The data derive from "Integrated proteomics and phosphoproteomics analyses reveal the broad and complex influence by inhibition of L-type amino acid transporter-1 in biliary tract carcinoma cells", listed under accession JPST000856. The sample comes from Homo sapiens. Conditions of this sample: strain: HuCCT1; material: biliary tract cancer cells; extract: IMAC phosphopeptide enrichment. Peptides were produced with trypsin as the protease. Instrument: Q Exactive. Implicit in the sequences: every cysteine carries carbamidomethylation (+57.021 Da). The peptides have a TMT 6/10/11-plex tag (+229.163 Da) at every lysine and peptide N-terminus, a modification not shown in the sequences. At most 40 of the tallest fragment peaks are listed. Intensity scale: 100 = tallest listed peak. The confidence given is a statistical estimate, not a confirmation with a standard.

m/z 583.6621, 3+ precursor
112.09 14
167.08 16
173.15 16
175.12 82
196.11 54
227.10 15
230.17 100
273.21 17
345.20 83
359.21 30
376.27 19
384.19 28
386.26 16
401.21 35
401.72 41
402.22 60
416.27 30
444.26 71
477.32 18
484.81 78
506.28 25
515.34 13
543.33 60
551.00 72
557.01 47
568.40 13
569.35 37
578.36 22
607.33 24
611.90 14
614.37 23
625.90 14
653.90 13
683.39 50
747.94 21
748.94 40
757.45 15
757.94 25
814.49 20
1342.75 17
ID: DVVAS[+79.9663]PKLPER (0.99)
Calculated monoisotopic mass: 1747.9639 Da
Species: Homo sapiens
Measured neutral mass: 1747.964 Da
Labelled peaks:
ion	m/z
imm(R-17)	112.09
y1	175.12
internal PE	227.10
tag ion	230.17
b1	345.20
y3-17	384.19
y3	401.21
a2	416.27
b2	444.26
y6^2	484.81
a3	515.34
b3	543.33
precursor-98^3	551.00
internal PKL	568.40
b7-98^2	569.35
b4	614.37
b8-98^2	625.90
y10-98^2	653.90
b5-98	683.39